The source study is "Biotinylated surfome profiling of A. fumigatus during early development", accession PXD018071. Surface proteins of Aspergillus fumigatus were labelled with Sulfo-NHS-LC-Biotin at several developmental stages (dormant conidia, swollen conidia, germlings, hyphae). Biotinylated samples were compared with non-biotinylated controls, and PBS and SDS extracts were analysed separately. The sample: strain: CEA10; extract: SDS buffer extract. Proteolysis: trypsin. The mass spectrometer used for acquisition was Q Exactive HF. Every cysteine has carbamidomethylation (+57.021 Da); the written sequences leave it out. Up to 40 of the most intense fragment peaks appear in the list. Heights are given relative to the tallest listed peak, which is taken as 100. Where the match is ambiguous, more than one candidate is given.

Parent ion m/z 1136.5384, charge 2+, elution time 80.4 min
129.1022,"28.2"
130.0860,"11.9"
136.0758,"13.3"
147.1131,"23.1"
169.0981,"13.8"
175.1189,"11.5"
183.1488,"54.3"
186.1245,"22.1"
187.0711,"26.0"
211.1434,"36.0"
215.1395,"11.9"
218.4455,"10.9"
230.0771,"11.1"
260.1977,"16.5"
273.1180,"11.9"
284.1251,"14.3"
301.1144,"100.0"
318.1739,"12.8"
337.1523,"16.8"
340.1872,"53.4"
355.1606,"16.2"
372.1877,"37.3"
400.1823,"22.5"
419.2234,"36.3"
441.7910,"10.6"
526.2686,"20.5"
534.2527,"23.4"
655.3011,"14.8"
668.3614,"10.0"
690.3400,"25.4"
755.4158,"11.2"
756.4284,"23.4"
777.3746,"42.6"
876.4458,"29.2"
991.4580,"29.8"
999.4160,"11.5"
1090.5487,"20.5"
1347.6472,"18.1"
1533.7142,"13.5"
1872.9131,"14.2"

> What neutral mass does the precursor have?
Take the m/z, subtract 1.00728, multiply what remains by 2, and you get 2271.062 Da.

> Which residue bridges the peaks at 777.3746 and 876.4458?
For a gap of 99.0712, the match is valine (V), with residue mass 99.0684.

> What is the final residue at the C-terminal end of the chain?
K = lysine.

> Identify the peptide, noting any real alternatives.
ADNVPIEWEQVDVSGVDTGNK, 0.99

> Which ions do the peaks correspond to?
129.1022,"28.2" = y_1-H2O+
130.0860,"11.9" = y_1-NH3+
136.0758,"13.3" = unknown
147.1131,"23.1" = y_1+
169.0981,"13.8" = unknown
175.1189,"11.5" = unknown
183.1488,"54.3" = int. PI-CO
186.1245,"22.1" = unknown
187.0711,"26.0" = b_2+
211.1434,"36.0" = int. PI
215.1395,"11.9" = unknown
218.4455,"10.9" = unknown
230.0771,"11.1" = int. DN
260.1977,"16.5" = unknown
273.1180,"11.9" = a_3+
284.1251,"14.3" = unknown
301.1144,"100.0" = b_3+
318.1739,"12.8" = y_3+
337.1523,"16.8" = unknown
340.1872,"53.4" = int. PIE
355.1606,"16.2" = unknown
372.1877,"37.3" = a_4+
400.1823,"22.5" = b_4+
419.2234,"36.3" = y_4+
441.7910,"10.6" = unknown
526.2686,"20.5" = int. PIEW
534.2527,"23.4" = y_5+
655.3011,"14.8" = unknown
668.3614,"10.0" = unknown
690.3400,"25.4" = y_7+
755.4158,"11.2" = unknown
756.4284,"23.4" = unknown
777.3746,"42.6" = y_8+
876.4458,"29.2" = y_9+
991.4580,"29.8" = y_10+
999.4160,"11.5" = unknown
1090.5487,"20.5" = y_11+
1347.6472,"18.1" = y_13+
1533.7142,"13.5" = y_14+
1872.9131,"14.2" = y_17+